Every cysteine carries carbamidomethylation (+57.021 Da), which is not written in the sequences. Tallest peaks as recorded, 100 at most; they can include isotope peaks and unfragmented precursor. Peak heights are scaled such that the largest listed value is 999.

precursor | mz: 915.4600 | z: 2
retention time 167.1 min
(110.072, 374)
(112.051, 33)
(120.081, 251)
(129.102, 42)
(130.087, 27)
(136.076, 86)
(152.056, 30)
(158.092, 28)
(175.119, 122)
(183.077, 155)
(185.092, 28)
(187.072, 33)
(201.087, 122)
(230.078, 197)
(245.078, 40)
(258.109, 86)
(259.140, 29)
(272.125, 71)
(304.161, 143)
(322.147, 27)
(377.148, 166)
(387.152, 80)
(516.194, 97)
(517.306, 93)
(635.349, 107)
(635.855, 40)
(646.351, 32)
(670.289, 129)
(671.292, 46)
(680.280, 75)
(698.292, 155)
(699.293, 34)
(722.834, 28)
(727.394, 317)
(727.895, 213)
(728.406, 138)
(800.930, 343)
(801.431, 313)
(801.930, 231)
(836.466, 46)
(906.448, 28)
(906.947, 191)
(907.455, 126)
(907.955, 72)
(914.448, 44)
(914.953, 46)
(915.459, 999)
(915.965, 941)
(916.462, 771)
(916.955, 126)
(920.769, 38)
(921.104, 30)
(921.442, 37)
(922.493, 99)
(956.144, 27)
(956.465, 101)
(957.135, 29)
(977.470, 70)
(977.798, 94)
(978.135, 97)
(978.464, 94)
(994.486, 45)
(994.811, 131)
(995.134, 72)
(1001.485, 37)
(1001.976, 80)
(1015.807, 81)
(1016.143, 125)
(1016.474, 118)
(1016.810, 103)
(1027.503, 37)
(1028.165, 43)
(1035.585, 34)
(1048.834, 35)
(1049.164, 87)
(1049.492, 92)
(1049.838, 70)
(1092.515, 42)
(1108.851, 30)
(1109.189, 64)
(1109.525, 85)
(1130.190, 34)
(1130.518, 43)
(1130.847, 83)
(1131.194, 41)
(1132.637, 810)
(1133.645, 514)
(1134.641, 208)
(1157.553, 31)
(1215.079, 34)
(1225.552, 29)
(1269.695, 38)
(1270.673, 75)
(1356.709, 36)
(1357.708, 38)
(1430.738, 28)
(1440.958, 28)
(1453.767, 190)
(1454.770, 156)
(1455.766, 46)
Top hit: NDFPSHPLYLEGALTR [99%]
Mods: none | Formula: C83H124N22O25 | Calculated monoisotopic mass: 1828.9108 Da | Matched intensity: 69% | Taxon: Homo sapiens | Observed mass: 1828.905 Da
Ion assignments:
- 110.072: Imm-H
- 120.081: Imm-F
- 136.076: Imm-Y
- 158.092: y1-NH3
- 175.119: y1
- 185.092: internal PS
- 187.072: internal EG
- 230.078: b2
- 258.109: internal EGA
- 259.140: y2-NH3
- 377.148: b3
- 517.306: y5
- 635.349: y11²⁺
- 635.855: y11²⁺ isotope
- 646.351: y6
- 680.280: b6-H2O
- 698.292: b6
- 699.293: b6 isotope
- 727.394: y13²⁺
- 727.895: y13²⁺ isotope
- 800.930: y14²⁺
- 801.431: y14²⁺ isotope
- 801.930: y14²⁺ 2nd isotope
- 906.448: prec-H2O²⁺
- 906.947: prec-NH3²⁺
- 907.455: prec-NH3²⁺ isotope
- 907.955: prec-NH3²⁺ 2nd isotope
- 915.459: prec²⁺
- 915.965: prec²⁺ isotope
- 916.462: prec²⁺ 2nd isotope
- 922.493: y8
- 1035.585: y9
- 1132.637: y10
- 1133.645: y10 isotope
- 1134.641: y10 2nd isotope
- 1269.695: y11
- 1356.709: y12
- 1357.708: y12 isotope
- 1453.767: y13
- 1454.770: y13 isotope
- 1455.766: y13 2nd isotope

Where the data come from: The sample was obtained from Homo sapiens. Sample details: material: cells; extract: HLA class I bound peptides (immunoprecipitation); fraction: SCX fraction 3. Spectra were acquired by HCD fragmentation.